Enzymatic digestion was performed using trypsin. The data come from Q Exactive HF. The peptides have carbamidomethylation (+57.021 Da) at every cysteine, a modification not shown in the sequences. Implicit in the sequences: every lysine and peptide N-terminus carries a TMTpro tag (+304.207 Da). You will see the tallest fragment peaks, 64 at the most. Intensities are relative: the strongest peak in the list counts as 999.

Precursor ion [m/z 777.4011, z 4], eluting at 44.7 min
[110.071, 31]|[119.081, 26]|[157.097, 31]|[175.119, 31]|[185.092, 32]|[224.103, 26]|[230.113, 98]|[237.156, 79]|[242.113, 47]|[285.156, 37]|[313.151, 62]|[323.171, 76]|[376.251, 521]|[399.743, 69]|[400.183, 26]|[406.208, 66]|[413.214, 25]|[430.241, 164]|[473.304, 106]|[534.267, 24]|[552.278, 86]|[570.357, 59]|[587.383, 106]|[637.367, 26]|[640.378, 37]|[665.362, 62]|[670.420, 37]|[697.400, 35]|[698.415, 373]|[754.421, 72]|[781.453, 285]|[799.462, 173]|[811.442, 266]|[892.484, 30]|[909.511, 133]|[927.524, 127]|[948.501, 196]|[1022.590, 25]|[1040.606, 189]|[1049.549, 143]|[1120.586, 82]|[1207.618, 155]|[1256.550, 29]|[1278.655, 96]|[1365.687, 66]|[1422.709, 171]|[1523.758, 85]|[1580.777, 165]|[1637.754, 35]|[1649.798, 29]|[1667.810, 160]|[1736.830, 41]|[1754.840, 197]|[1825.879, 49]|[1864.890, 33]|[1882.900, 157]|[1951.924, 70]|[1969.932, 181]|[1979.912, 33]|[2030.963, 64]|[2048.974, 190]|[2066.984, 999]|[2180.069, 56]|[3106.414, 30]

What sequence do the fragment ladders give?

Precursor m/z 777.4011, charge 4+, neutral mass 3105.575 Da.

Here is the y series, read from the C-terminus and starting from water plus a proton (19.018):
y1 175.119: +156.101 = R
y? 430.241: +255.122 = an unread stretch
y? 640.378: +210.137 = a mass that would fit L/I + P
y? 697.400: +57.022 = G
y? 754.421: +57.021 = G
y? 811.442: +57.021 = G
y? 948.501: +137.059 = H
y? 1049.549: +101.048 = T
y? 1120.586: +71.037 = A
y? 1207.618: +87.032 = S
y? 1278.655: +71.037 = A
y? 1365.687: +87.032 = S
y? 1422.709: +57.022 = G
y? 1523.758: +101.049 = T
y? 1580.777: +57.019 = G
y? 1667.810: +87.033 = S
y? 1754.840: +87.030 = S
y? 1825.879: +71.039 = A
y? 1882.900: +57.021 = G
y? 1969.932: +87.032 = S
y? 2066.984: +97.052 = P
y? 2180.069: +113.085 = L/I
The last y ion falls 926.51 short of MH+, which corresponds to an unread stretch

b series, read from the N-terminus, beginning at a proton (1.007):
b1 376.251: +375.244 = A with the terminal +304.21
b2 473.304: +97.053 = P
b3 570.357: +97.053 = P
b4 698.415: +128.058 = Q
b5 799.462: +101.047 = T
b6 927.524: +128.062 = Q
b7 1040.606: +113.082 = L/I

Result: APPQTQLPSGASSGTGSASATHGGG[210.137][255.122]R, incomplete where a mass is shown. I and L are not distinguished.

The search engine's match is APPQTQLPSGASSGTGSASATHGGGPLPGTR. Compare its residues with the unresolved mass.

PL accounts for the 210.137 gap (calc. 210.137).
PGT accounts for the 255.122 gap (calc. 255.122).
Whole peptide: calculated 3105.576 Da, measured 3105.575.

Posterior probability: 0.99
Peak identities: 110.071 [immonium H]; 157.097 [int PS-CO]; 175.119 [y1+]; 185.092 [int PS]; 224.103 [int PSG-H2O]; 230.113 [int QT]; 242.113 [int PSG]; 313.151 [int PSGA]; 323.171 [int PPQ]; 376.251 [b1+]; 400.183 [int PSGAS]; 413.214 [y4-NH3+]; 430.241 [y4+]; 473.304 [b2+]; 552.278 [y12-NH3++]; 570.357 [b3+]; 640.378 [y6+]; 665.362 [int PPQTQL]; 670.420 [a4+]; 697.400 [y7+]; 698.415 [b4+]; 754.421 [y8+]; 781.453 [b5-H2O+]; 799.462 [b5+]; 811.442 [y9+]; 909.511 [b6-H2O+]; 927.524 [b6+]; 948.501 [y10+]; 1022.590 [b7-H2O+]; 1040.606 [b7+]; 1049.549 [y11+]; 1120.586 [y12+]; 1207.618 [y13+]; 1278.655 [y14+]; 1365.687 [y15+]; 1422.709 [y16+]; 1523.758 [y17+]; 1580.777 [y18+]; 1649.798 [y19-H2O+]; 1667.810 [y19+]; 1736.830 [y20-H2O+]; 1754.840 [y20+]; 1825.879 [y21+]; 1864.890 [y22-H2O+]; 1882.900 [y22+]; 1951.924 [y23-H2O+]; 1969.932 [y23+]; 2048.974 [y24-H2O+]; 2066.984 [y24+]; 2180.069 [y25+]